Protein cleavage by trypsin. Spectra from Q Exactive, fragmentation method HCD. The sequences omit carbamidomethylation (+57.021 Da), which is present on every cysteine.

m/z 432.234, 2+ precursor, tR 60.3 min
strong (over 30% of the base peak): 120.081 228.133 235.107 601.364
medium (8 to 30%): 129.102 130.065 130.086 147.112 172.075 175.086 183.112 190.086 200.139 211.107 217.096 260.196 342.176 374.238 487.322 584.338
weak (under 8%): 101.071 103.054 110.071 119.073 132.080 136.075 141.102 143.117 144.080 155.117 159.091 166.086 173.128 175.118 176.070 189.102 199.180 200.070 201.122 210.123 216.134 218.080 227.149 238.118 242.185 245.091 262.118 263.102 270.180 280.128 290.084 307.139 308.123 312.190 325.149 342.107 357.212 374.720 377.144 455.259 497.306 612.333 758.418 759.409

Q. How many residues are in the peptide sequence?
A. 7 residues long.

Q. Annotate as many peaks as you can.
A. 147.112 -> y1 +K, 260.196 -> y2 +I, 374.238 -> y3 +N, 487.322 -> y4 +L, 601.364 -> y5 +N, 374.720 -> y6^2 +F, 263.102 -> b2 +DF, 377.144 -> b3 +N, 129.102 -> y1-H2O, 130.086 -> y1-NH3, 242.185 -> y2-H2O, 357.212 -> y3-NH3, 584.338 -> y5-NH3, 245.091 -> b2-H2O, 235.107 -> a2, 200.139 -> int NL-CO, 228.133 -> int NL, 262.118 -> int FN, 342.176 -> int NLN, 455.259 -> int NLNI, 120.081 -> imm(F)

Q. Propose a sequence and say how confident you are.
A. DFNLNIK
Reliability: 99%